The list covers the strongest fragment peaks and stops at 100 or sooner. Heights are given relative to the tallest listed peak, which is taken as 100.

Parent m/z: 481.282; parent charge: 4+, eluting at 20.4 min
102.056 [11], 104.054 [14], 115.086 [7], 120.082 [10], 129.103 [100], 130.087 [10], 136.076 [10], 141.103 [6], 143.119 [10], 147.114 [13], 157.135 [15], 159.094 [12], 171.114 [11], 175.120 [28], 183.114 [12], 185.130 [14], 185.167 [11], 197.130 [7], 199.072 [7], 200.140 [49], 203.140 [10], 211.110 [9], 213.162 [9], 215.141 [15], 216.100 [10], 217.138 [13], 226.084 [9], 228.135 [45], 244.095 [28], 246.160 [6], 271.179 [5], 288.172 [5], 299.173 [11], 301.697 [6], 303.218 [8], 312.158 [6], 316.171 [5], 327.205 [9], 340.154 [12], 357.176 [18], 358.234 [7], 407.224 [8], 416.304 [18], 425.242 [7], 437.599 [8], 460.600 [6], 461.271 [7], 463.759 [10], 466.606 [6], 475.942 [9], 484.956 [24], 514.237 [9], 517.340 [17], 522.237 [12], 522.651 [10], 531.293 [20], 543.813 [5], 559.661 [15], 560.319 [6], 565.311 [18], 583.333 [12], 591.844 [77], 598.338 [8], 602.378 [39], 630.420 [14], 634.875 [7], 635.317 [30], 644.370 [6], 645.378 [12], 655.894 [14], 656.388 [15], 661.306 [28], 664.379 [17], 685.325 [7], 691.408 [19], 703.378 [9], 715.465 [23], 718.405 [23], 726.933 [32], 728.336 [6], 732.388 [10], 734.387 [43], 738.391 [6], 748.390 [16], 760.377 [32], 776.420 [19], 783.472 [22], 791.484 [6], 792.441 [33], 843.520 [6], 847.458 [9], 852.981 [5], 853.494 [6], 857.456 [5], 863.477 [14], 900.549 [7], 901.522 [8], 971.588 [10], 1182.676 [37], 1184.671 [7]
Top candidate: INELAAKPNAGQIWLKR
ID confidence: almost certain, 99%
Formula: C87H144N26O23; Matched intensity: 41%; Bonds covered: 14 of 16; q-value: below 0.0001; From protein: L-glutamate gamma-semialdehyde dehydrogenase (DEACI_1914, A0A8S0X513); Species: Acididesulfobacillus acetoxydans; Precursor neutral mass: 1921.099 Da
Fragment assignments: 102.06: imm. E, 159.09: imm. W, 175.12: y(1), 200.14: a(2), 211.11: b(2)-NH3, 228.14: b(2), 271.18: int AAK, 299.17: int GQI, 301.70: y(4)(2+), 303.22: y(2), 340.15: b(3)-NH3, 357.18: b(3), 358.23: y(5)(2+), 416.30: y(3), 437.60: y(11)(3+), 461.27: y(12)(3+), 484.96: y(13)(3+), 522.65: y(14)(3+), 531.29: b(11)-H2O(2+), 583.33: b(16)(3+), 591.84: y(10)(2+), 602.38: y(4), 655.89: y(11)(2+), 691.41: y(12)(2+), 715.47: y(5), 718.41: y(13)-NH3(2+), 726.93: y(13)(2+), 783.47: y(14)(2+), 843.52: y(6), 900.55: y(7), 971.59: y(8), 1182.68: y(10)
Further peaks fit a co-eluting peptide: NLVLMESR (2+), giving 327.21: b(3), 522.24: y(4), 635.32: y(5), 734.39: y(6)

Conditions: Biological source: Acididesulfobacillus acetoxydans. Sample details: strain: DSM 29876; material: cells; medium: anoxic basal medium with glycerol and yeast extract; time: mid-exponential phase; treatment: nitrate as electron acceptor (20 mM nitrate). Digest: trypsin. How were the spectra acquired? On Orbitrap Exploris 480, using HCD.